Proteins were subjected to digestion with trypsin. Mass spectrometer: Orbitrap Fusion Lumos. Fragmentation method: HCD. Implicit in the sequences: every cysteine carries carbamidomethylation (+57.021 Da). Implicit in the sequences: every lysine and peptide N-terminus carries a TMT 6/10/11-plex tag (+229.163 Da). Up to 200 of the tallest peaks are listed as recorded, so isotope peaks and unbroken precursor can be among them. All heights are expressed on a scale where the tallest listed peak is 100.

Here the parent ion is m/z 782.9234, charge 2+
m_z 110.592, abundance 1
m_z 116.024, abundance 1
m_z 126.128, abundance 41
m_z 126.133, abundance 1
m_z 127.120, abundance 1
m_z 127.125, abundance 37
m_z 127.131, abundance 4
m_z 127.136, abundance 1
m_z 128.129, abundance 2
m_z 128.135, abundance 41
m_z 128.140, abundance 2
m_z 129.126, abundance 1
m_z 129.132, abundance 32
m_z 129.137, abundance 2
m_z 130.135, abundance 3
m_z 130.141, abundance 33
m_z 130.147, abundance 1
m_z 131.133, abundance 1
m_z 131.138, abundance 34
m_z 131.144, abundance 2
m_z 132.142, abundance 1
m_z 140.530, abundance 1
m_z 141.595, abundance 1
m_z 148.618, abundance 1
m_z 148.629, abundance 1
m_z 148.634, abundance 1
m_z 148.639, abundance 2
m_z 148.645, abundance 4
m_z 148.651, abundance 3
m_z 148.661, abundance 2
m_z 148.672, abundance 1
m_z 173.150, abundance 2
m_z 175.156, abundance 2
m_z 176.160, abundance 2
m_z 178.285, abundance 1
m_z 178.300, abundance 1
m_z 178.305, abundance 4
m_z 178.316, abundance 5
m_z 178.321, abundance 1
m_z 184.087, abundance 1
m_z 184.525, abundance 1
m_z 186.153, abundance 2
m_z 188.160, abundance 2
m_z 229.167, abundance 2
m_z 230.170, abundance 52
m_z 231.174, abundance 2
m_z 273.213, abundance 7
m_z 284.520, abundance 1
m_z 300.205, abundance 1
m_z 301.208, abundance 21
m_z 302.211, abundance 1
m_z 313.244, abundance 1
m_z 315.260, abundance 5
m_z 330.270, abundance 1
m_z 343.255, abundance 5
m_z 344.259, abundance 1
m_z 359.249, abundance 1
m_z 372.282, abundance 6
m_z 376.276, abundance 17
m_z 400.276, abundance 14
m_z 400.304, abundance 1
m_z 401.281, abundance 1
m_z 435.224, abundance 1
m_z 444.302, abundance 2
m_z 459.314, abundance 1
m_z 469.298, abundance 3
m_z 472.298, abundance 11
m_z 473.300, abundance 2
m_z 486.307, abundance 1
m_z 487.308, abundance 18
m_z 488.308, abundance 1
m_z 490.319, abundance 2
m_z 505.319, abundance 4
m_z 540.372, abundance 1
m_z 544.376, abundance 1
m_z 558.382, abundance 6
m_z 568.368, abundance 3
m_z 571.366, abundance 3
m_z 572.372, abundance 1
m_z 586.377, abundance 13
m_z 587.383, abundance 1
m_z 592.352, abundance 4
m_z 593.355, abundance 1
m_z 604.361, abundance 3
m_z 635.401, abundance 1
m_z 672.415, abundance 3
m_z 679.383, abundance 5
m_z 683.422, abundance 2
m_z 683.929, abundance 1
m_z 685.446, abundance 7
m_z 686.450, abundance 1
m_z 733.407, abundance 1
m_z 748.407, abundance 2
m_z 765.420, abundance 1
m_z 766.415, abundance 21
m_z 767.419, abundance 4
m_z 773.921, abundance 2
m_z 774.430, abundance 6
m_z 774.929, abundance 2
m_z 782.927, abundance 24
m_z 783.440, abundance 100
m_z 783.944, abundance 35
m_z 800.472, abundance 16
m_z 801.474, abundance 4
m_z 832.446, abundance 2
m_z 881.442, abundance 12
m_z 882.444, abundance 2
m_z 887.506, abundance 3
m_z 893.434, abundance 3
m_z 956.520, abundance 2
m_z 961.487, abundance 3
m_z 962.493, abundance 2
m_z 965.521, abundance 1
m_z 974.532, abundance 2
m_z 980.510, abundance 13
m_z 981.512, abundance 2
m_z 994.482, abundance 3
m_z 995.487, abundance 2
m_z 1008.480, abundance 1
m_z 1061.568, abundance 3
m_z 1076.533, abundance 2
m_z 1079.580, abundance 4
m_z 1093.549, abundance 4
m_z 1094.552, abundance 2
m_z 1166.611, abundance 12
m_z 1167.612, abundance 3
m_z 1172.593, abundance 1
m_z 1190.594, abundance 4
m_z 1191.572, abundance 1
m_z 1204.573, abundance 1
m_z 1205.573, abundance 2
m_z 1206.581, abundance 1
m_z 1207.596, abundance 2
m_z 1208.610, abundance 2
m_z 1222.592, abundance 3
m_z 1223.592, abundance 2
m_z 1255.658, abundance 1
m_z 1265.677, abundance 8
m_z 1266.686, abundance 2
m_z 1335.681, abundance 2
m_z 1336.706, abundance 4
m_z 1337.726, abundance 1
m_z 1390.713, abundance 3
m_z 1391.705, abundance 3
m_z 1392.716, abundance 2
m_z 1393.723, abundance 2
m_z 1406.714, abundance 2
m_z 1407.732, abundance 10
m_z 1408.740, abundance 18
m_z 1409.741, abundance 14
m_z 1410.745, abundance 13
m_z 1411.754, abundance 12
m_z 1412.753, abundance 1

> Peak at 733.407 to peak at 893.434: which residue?
Observed difference: 160.027. Matching residue: cysteine (C) with carbamidomethylation. Residue mass: 160.031.

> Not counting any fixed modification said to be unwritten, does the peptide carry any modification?
No.

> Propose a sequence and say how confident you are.
* IEVTCENNK (confident)

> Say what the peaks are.
reporter ion: 126.128
reporter ion: 126.133
reporter ion: 127.120
reporter ion: 127.125
reporter ion: 127.131
reporter ion: 127.136
reporter ion: 128.129
reporter ion: 128.135
reporter ion: 128.140
reporter ion: 129.126
reporter ion: 129.132
reporter ion: 129.137
reporter ion: 130.135
reporter ion: 130.141
reporter ion: 130.147
reporter ion: 131.133
reporter ion: 131.138
reporter ion: 131.144
reporter ion isotope: 132.142
intact tag: 230.170
intact tag isotope: 231.174
a1: 315.260
b1: 343.255
b1 isotope: 344.259
y1-NH3: 359.249
y1: 376.276
a2: 444.302
b2: 472.298
b2 isotope: 473.300
y2: 490.319
b3: 571.366
b3 isotope: 572.372
y3: 604.361
b4: 672.415
y4: 733.407
p-H2O++: 773.921
p++: 782.927
b5: 832.446
y5: 893.434
b6: 961.487
b6 isotope: 962.493
y6: 994.482
y6 isotope: 995.487
y7-NH3: 1076.533
y7: 1093.549
y7 isotope: 1094.552
y8-NH3: 1205.573
y8-NH3 isotope: 1206.581
y8: 1222.592
y8 isotope: 1223.592
Likely co-fragmented peptide: AVSVVDSSSEK [z=2] - b2 400.276, b3 487.308, y2 505.319, b4 586.377, y3 592.352, y4 679.383, b5 685.446, y5 766.415, b6 800.472, y6 881.442, b7 887.506, b8 974.532, y7 980.510, b9 1061.568, y8 1079.580, y9 1166.611, y10 1265.677